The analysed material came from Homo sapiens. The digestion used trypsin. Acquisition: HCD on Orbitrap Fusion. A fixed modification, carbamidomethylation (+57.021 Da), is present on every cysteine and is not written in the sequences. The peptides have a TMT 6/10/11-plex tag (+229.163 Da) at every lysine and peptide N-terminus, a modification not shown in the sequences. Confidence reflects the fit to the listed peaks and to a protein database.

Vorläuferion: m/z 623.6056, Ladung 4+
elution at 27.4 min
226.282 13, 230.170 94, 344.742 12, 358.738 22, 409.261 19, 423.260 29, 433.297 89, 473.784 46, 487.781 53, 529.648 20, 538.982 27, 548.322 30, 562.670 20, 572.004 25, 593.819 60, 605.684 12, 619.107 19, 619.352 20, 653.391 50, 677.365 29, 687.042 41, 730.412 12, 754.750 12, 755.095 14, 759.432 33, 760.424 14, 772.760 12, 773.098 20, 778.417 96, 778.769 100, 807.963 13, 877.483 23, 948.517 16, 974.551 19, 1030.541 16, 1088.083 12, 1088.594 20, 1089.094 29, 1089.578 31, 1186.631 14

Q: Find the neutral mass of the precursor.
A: It comes to 2490.393 Da, via (m/z − 1.00728) × 4.

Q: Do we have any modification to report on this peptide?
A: No modifications to list.

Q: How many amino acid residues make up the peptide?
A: Its length is 14 residues.

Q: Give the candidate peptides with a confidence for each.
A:
1) KEEEPDKAVTEDGK (0.99)

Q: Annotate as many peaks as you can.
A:
433.297	y2 +GK
548.322	y3 +D
677.365	y4 +E
778.417	y5 +T
877.483	y6 +V
948.517	y7 +A
653.391	y8++ +K
759.432	y10++ +PD
358.738	b2++ +KE
423.260	b3++ +E
974.551	b4 +E
487.781	b4++
1186.631	b6 +PD
593.819	b6++
807.963	b8++ +KA
538.982	b8+++
572.004	b9+++ +V
605.684	b10+++ +T
687.042	b12+++ +ED
619.107	p-H2O++++
619.352	p-NH3++++
230.170	whole tag

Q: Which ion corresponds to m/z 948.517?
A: m/z 948.517 is y7: the last 7 residues (AVTEDGK), charge 1+.

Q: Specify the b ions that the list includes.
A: b2, b3, b4, b6, b8, b9, b10 and b12.

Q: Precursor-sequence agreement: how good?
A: The theoretical value, m/z 623.6070, yields a relative error of -2.2 ppm.